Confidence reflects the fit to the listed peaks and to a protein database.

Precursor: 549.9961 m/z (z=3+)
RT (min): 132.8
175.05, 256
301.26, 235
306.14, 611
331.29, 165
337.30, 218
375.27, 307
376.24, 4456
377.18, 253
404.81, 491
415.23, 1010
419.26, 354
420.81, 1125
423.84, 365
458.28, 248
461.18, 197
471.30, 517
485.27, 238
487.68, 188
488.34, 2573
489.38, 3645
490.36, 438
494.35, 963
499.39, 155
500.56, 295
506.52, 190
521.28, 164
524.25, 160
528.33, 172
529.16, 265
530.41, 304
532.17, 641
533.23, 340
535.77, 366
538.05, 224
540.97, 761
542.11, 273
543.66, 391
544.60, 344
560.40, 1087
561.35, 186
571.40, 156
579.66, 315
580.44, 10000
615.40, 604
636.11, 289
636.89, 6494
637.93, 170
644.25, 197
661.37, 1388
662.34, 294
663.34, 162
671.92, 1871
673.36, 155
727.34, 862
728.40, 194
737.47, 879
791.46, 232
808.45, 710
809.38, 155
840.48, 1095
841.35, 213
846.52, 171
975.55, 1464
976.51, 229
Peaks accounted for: 580.44 -> b9^2; 636.89 -> b10^2; 376.24 -> y1; 489.38 -> y2; 488.34 -> b7^2; 975.55 -> b7; 560.40 -> y3; 490.36 -> y2 isotope; 423.84 -> b6^2; 377.18 -> y1 isotope; 458.28 -> y6^2; 976.51 -> b7 isotope; 337.30 -> y4^2; 561.35 -> y3 isotope; 846.52 -> b6
Suggested sequence: [TMT6plex]-MSGDLLELALK[TMT6plex]
Certainty: 0.99
Theoretical neutral mass: 1646.9683 Da | Precursor error: -1.1 ppm | Matched intensity: 60% | Bond coverage: 6 of 10 | Source protein: Proprotein convertase subtilisin/kexin type 9 (PCSK9, Q8NBP7) | Position in protein: 126-136 | Neutral mass: 1646.966 Da | Order not fixed by the main ion series: M1-L5

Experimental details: Biological source: Homo sapiens. Experimental condition: fraction: 18. Proteolytic enzyme: trypsin. Fragmentation by CID; spectra measured on Orbitrap Fusion Lumos. Fragment m/z values are accurate only to about 0.5.